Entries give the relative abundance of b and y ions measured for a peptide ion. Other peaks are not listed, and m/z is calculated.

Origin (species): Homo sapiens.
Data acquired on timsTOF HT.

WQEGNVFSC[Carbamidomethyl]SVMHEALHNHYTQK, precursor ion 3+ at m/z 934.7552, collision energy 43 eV
315.15 79 b(2)
376.22 29 y(3)
444.19 92 b(3)
501.21 36 b(4)
520.77 87 y(8)^2+
539.28 75 y(4)
615.25 31 b(5)
620.81 22 y(10)^2+
676.34 31 y(5)
689.34 44 y(11)^2+
714.32 100 b(6)
754.86 100 y(12)^2+
790.38 42 y(6)
846.35 89 b(14)^2+
861.39 65 b(7)
927.44 34 y(7)
927.92 68 y(15)^2+
948.42 64 b(8)
971.44 84 y(16)^2+
1006.94 63 b(17)^2+
1040.53 63 y(8)
1044.97 55 y(17)^2+
1094.51 40 y(18)^2+
1111.56 55 y(9)
1151.53 63 y(19)^2+
1180.04 63 y(20)^2+
1214.02 82 b(20)^2+
1240.61 38 y(10)
1244.56 93 y(21)^2+
1294.55 28 b(11)
1308.59 41 y(22)^2+
1328.58 54 b(22)^2+
1377.67 23 y(11)
1562.65 47 b(13)

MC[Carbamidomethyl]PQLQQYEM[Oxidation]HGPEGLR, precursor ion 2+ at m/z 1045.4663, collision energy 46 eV
292.08 84 b(2)
345.22 74 y(3)
571.32 83 y(5)
630.27 96 b(5)
765.40 63 y(7)
912.44 50 y(8)
1204.54 56 y(10)
1460.66 33 y(12)
1519.61 100 b(12)

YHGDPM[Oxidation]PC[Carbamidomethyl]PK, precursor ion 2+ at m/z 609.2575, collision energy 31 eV
301.13 78 b(2)
358.15 64 b(3)
404.20 29 y(3)
473.18 100 b(4)
501.25 42 y(4)
570.23 31 b(5)
717.27 31 b(6)
745.34 83 y(6)
860.36 17 y(7)
917.39 50 y(8)
974.35 23 b(8)
1054.44 38 y(9)

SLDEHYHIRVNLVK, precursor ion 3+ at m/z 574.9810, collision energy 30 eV
571.35 99 y(9)^2+
582.25 54 b(5)
625.82 60 b(10)^2+
682.84 53 b(11)^2+
704.40 76 y(11)^2+
739.38 79 b(12)^2+
745.32 69 b(6)
761.91 100 y(12)^2+
978.62 40 y(8)
1141.68 71 y(9)

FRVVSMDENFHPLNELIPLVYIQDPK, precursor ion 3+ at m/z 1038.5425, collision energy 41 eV
244.17 54 y(2)
359.19 40 y(3)
487.25 32 y(4)
681.82 100 b(11)^2+
730.34 19 b(12)^2+
763.40 24 y(6)
786.89 42 b(13)^2+
835.41 57 b(7)
843.91 40 b(14)^2+
876.50 67 y(15)^2+
908.43 56 b(15)^2+
945.03 76 y(16)^2+
964.97 52 b(16)^2+
975.55 40 y(8)
1021.51 44 b(17)^2+
1070.04 75 b(18)^2+
1072.60 18 y(9)
1140.11 91 y(19)^2+
1176.11 63 b(20)^2+
1225.57 22 b(10)
1362.63 35 b(11)
1435.73 32 b(24)^2+

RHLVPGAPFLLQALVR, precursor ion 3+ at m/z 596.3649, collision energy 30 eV
274.19 72 y(2)
387.27 53 y(3)
458.31 18 y(4)
506.32 100 b(4)
528.83 34 y(9)^2+
564.35 28 y(10)^2+
586.37 32 y(5)
641.39 48 y(12)^2+
660.39 24 b(6)
699.45 25 y(6)
700.91 30 b(13)^2+
731.43 24 b(7)
812.54 29 y(7)
1056.66 19 y(9)

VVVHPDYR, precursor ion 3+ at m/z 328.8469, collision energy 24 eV
338.18 100 y(2)
344.16 69 y(5)^2+
453.21 33 y(3)
550.26 93 y(4)
687.32 33 y(5)
786.39 50 y(6)

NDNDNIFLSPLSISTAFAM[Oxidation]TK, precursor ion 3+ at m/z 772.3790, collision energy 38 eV
344.12 42 b(3)
395.20 36 y(3)
459.15 60 b(4)
466.23 44 y(4)
536.77 26 y(10)^2+
573.19 35 b(5)
593.31 28 y(11)^2+
613.30 61 y(5)
641.84 21 y(12)^2+
684.34 89 y(6)
685.36 44 y(13)^2+
686.27 23 b(6)
785.39 53 y(7)
833.34 42 b(7)
872.42 100 y(8)
946.43 23 b(8)
985.50 21 y(9)
986.51 38 y(18)^2+
1033.46 28 b(9)
1072.53 66 y(10)
1185.62 21 y(11)
1243.60 16 b(11)
1282.67 28 y(12)
1369.70 24 y(13)

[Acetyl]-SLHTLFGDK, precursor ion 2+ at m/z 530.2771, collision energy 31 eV
262.14 85 y(2)
319.16 30 y(3)
380.19 78 b(3)
466.23 31 y(4)
481.24 44 b(4)
579.31 43 y(5)
594.32 42 b(5)
680.36 100 y(6)
741.39 24 b(6)
798.41 33 b(7)
817.42 65 y(7)
913.44 33 b(8)
930.50 24 y(8)

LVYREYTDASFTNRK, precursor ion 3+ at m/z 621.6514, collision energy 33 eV
303.21 14 y(2)
333.19 29 y(5)^2+
376.22 22 b(3)
376.71 68 y(6)^2+
412.22 36 y(7)^2+
417.26 36 y(3)
518.30 29 y(4)
520.26 24 y(9)^2+
520.76 22 b(8)^2+
532.32 20 b(4)
556.27 26 b(9)^2+
661.37 21 b(5)
665.37 56 y(5)
744.37 25 y(12)^2+
752.40 12 y(6)
823.44 26 y(7)
824.43 17 b(6)
825.90 63 y(13)^2+
875.43 100 y(14)^2+
925.48 10 b(7)
938.47 31 y(8)
1039.52 11 y(9)
1040.50 15 b(8)
1111.54 18 b(9)
1198.57 13 b(10)
1331.62 12 y(11)

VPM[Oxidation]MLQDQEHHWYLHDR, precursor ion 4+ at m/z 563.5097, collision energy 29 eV
290.15 77 y(2)
427.20 55 y(3)
513.75 100 y(7)^2+
540.29 77 y(4)
703.35 77 y(5)
716.35 46 b(6)
768.34 50 y(11)^2+
832.37 55 y(12)^2+
888.91 94 y(13)^2+
889.43 44 y(6)
954.43 65 y(14)^2+
1163.55 38 y(8)